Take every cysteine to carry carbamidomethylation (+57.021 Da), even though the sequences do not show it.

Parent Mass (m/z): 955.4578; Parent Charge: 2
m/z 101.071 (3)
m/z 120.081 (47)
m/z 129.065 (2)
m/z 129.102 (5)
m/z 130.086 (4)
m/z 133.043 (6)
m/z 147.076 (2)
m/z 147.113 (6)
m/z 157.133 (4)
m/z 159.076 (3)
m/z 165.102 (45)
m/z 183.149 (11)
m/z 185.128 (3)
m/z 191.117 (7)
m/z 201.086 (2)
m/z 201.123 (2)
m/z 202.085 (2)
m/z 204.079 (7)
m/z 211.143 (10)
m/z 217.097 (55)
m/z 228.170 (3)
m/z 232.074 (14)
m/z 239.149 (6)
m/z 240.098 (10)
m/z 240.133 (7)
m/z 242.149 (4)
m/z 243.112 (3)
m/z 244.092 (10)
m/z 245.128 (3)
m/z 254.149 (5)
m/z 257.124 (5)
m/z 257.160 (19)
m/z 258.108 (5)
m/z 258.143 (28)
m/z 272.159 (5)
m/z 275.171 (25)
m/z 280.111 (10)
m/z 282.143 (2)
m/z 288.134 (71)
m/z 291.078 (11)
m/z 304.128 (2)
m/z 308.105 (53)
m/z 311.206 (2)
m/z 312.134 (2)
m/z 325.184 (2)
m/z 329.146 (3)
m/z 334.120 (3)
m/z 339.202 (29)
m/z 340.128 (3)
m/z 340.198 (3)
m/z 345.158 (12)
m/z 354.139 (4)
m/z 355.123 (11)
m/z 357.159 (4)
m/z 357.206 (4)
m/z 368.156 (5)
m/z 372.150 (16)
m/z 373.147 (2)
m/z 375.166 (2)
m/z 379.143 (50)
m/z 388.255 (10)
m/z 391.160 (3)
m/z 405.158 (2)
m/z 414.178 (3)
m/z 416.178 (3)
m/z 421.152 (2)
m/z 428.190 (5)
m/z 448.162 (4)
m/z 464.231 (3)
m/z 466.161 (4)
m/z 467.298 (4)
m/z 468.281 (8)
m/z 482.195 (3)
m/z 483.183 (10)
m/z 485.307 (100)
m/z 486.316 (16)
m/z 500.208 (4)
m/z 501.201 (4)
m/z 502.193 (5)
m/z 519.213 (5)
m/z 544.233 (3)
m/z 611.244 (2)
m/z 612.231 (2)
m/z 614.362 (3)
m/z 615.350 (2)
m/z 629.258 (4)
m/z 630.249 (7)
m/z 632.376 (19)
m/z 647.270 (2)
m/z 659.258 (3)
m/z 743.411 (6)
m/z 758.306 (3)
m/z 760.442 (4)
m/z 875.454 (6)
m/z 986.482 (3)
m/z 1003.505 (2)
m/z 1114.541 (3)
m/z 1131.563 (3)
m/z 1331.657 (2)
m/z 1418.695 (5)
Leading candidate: FCALSAEQQDQFPLQK [99%]
PTMs: only the fixed ones
Molecular formula: C84H128N22O27S
Monoisotopic mass: 1908.9040 Da
Precursor mass error: -1.5 ppm
Backbone bonds with an ion: 10 of 15
Precursor neutral mass: 1908.901 Da
Interpreted peaks:
immonium Q 101.071
immonium F 120.081
y1-H2O 129.102
y1-NH3 130.086
immonium C(cam) 133.043
y1 147.113
int. AL-CO 157.133
int. SA 159.076
int. PL-CO 183.149
int. AL 185.128
int. AE 201.086
int. LS 201.123
int. CA-CO 204.079
int. PL 211.143
int. CA 232.074
int. EQ-H2O 240.098
int. LQ 242.149
int. QD 244.092
int. FP 245.128
int. ALS-H2O 254.149
int. QQ 257.124
y2-H2O 257.160
int. EQ 258.108
y2-NH3 258.143
int. ALS 272.159
y2 275.171
a2 280.111
b2 308.105
int. AEQ 329.146
int. PLQ 339.202
int. CAL 345.158
int. QQD 372.150
b3 379.143
y3 388.255
int. DQF 391.160
int. SAEQ 416.178
y4-H2O 467.298
y4-NH3 468.281
y4 485.307
int. QQDQ 500.208
y5-NH3 615.350
y5 632.376
y6-NH3 743.411
y7 875.454
y9-NH3 1114.541
y11 1331.657
y12 1418.695

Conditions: The sample: run type: standard. Fragmented using HCD. Source: synthetic peptides.